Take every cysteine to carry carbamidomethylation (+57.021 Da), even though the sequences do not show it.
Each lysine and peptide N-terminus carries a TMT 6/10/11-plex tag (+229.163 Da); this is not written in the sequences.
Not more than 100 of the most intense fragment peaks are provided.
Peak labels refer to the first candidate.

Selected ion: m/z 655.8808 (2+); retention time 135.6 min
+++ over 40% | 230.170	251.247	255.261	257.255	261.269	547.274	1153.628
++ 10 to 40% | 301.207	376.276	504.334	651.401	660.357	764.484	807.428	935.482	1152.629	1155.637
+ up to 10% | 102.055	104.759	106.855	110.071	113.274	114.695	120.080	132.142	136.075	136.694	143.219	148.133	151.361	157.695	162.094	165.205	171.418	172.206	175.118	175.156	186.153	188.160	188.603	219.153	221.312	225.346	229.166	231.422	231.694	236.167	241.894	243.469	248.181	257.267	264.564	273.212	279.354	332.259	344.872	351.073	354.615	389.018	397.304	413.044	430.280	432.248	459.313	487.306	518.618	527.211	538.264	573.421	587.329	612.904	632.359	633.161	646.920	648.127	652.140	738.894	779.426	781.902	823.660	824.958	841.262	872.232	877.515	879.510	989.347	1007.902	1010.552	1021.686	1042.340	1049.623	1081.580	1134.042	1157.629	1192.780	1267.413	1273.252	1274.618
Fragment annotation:
376.276,y1+ +K
504.334,y2+ +Q
651.401,y3+ +F
764.484,y4+ +L
879.510,y5+ +D
1010.552,y6+ +M
301.207,b1+ +A
432.248,b2+ +M
547.274,b3+ +D
660.357,b4+ +L
807.428,b5+ +F
935.482,b6+ +Q
487.306,y2-NH3+
273.212,a1+
632.359,a4+
779.426,a5+
120.080,Imm-F
230.170,intact tag
Leading candidate: AMDLFQK
Assignment confidence: 0.99
Not ruled out: -
Molecular formula: C54[13C]8H101N11[15N]2O15S
Precursor mass error: +0.0 ppm
Bond coverage: 6 of 6
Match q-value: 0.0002
Residues whose order the peaks leave open: none

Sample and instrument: The origin of the sample is Mytilus galloprovincialis. Experimental condition: run type: fraction series; material: gills; mixed conditions: control, solvent control (acetone) and TDCPP 10 µg/L at 7 and 28 days; extract: high pH reversed-phase peptide fraction; fraction: fraction 6. enzyme=trypsin. Note that the instrument was LTQ Orbitrap Elite.